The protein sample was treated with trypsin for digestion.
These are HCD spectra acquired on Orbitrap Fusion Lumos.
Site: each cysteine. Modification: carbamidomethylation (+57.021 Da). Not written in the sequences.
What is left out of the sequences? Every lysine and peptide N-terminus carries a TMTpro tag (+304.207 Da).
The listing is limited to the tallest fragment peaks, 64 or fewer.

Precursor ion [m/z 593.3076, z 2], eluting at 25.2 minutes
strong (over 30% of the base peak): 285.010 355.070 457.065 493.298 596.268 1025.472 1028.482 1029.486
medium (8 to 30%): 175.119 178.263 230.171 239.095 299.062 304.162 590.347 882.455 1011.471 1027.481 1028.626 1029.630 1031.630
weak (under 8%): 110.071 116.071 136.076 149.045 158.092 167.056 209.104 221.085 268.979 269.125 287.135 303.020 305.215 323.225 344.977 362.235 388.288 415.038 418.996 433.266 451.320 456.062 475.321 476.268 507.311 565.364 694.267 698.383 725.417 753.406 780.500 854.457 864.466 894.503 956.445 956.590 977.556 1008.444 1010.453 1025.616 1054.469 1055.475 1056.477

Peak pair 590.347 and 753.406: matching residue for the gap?
The spacing comes out at 163.059. That corresponds to tyrosine (Y), residue mass 163.063.

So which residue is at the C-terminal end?
R, arginine.

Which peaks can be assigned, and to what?
y1 +R: 175.119
y2 +E: 304.162
y4 +YE: 596.268
b1 +G: 362.235
b2 +L: 475.321
b3 +D: 590.347
b4 +Y: 753.406
b5 +E: 882.455
y1-NH3: 158.092
y2-NH3: 287.135
y5-NH3: 694.267
a4: 725.417
a5: 854.457
imm(Y): 136.076
whole tag: 305.215

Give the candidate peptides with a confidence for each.
GLDYEER (prob. 99%)

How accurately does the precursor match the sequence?
The theoretical m/z is 593.3072, which gives an error of +0.7 ppm.